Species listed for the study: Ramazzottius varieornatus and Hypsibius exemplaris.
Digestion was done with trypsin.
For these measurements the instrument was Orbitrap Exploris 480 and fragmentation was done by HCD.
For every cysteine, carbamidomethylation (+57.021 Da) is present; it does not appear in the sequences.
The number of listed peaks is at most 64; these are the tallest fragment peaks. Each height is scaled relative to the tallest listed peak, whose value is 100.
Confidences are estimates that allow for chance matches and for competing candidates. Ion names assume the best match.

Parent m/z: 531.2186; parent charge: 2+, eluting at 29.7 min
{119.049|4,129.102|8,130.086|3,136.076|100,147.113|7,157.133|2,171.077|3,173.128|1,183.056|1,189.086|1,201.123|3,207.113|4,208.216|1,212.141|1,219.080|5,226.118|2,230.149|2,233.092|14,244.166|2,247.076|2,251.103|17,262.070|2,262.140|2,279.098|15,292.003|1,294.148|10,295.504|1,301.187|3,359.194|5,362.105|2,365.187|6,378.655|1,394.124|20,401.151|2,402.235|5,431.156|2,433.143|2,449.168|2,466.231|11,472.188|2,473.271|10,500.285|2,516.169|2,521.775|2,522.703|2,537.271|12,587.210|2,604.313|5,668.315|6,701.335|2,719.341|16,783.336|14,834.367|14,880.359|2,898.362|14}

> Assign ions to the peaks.
y1 147.113 | y2 294.148 | y3 365.187 | y4 466.231 | y5 537.271 | y6 668.315 | y7 783.336 | y8 898.362 | b2 279.098 | b3 394.124 | y1-H2O 129.102 | y1-NH3 130.086 | y2-CH4SO 230.149 | y3-CH4SO 301.187 | y4-CH4SO 402.235 | y5-CH4SO 473.271 | y6-CH4SO 604.313 | y7-CH4SO 719.341 | y8-CH4SO 834.367 | y8-H2O 880.359 | a2 251.103 | p-NH3^2+ 522.703 | int. AM[Oxidation] 219.080 | int. DM 247.076 | imm. Y 136.076

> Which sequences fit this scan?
{"YDDMATAM[Oxidation]K": 0.99}

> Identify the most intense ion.
Ion imm. Y is the peak at m/z 136.076: the immonium ion of tyrosine.